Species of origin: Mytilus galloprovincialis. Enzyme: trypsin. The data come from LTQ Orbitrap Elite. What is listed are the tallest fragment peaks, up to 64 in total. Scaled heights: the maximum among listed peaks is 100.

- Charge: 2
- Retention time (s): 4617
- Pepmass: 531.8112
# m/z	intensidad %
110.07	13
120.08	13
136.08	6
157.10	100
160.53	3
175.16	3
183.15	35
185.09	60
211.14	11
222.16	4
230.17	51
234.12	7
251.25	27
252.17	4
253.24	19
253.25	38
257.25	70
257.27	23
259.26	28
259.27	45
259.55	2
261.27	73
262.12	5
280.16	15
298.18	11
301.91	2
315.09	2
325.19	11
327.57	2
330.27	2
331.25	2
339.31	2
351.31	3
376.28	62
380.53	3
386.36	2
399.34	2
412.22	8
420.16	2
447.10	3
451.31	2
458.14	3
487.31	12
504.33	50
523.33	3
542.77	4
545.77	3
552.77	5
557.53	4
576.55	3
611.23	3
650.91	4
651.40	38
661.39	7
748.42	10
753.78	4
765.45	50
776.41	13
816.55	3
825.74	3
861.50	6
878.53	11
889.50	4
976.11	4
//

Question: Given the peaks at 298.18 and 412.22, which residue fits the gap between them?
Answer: A residue mass of 114.04, that of asparagine (N), matches the observed gap of 114.04.

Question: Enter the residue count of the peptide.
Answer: 7 residues long.

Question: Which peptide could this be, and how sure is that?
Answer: SPINFQK[TMT6plex] - 98%

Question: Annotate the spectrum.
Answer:
- Imm-F, 120.08
- a2, 157.10
- internal PI-CO, 183.15
- b2, 185.09
- internal PI, 211.14
- tag ion, 230.17
- internal NF-CO, 234.12
- internal NF, 262.12
- b3-H2O, 280.16
- b3, 298.18
- internal PIN, 325.19
- y1, 376.28
- b4, 412.22
- y2-NH3, 487.31
- y2, 504.33
- y3, 651.40
- y4-NH3, 748.42
- y4, 765.45
- y5-NH3, 861.50
- y5, 878.53